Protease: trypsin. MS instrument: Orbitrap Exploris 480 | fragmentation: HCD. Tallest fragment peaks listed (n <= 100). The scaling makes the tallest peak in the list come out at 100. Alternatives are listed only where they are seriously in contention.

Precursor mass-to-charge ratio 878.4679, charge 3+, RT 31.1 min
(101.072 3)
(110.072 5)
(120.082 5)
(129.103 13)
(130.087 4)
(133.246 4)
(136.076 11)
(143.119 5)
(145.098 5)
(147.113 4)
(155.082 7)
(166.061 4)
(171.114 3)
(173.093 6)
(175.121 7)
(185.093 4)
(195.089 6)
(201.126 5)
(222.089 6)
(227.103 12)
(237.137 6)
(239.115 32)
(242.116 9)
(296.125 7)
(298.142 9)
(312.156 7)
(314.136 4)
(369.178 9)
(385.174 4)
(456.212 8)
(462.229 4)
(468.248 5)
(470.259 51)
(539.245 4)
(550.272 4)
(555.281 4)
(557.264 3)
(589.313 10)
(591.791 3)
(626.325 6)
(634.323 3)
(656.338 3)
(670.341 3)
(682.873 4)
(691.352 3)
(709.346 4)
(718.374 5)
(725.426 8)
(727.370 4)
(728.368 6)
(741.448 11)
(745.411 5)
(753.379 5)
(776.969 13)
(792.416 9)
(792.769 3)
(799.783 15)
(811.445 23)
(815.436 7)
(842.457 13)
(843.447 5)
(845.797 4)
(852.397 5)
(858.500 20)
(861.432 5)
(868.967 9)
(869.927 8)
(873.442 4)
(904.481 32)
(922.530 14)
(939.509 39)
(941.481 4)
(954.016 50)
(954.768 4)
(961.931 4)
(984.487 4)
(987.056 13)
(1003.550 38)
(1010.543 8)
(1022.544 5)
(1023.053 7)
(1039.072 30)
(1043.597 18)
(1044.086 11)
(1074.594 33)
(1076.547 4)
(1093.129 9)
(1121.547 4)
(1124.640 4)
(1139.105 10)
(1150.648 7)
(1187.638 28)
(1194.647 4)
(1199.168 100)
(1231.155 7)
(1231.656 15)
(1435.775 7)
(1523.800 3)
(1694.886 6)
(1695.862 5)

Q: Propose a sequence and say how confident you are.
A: ATSPEAAVVADGDRVALAPPGVPGPYR, very high

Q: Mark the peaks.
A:
| m/z | ion |
|---|---|
| 175.12 | y1 +R |
| 589.31 | y5 |
| 745.41 | y7 +GV |
| 842.46 | y8 +P |
| 939.51 | y9 +P |
| 470.26 | y9^2 |
| 1010.54 | y10 +A |
| 725.43 | y14^2 |
| 811.45 | y16^2 +GD |
| 868.97 | y17^2 +D |
| 904.48 | y18^2 +A |
| 954.02 | y19^2 +V |
| 1003.55 | y20^2 +V |
| 1039.07 | y21^2 +A |
| 1074.59 | y22^2 +A |
| 1139.11 | y23^2 +E |
| 1187.64 | y24^2 +P |
| 1231.16 | y25^2 +S |
| 173.09 | b2 +AT |
| 557.26 | b6 |
| 727.37 | b8 +AV |
| 1694.89 | b18 |
| 1023.05 | b22^2 |
| 728.37 | y7-NH3 |
| 155.08 | b2-H2O |
| 242.12 | b3-H2O |
| 539.25 | b6-H2O |
| 709.35 | b8-H2O |
| 145.10 | a2 |
| 143.12 | internal-AV-CO |
| 171.11 | internal-AV |
| 185.09 | internal-SP |
| 227.10 | internal-PE |
| 296.13 | internal-SPE-H2O |
| 298.14 | internal-PEA |
| 314.14 | internal-SPE |
| 369.18 | internal-PEAA |
| 385.17 | internal-SPEA |
| 468.25 | internal-PEAAV |
| 136.08 | imm. Y |
| 1231.66 | y25^2 13C |

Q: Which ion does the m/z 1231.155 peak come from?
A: Ion y25^2 is the peak at m/z 1231.155: the last 25 residues (SPEAAVVADGDRVALAPPGVPGPYR), charge 2+.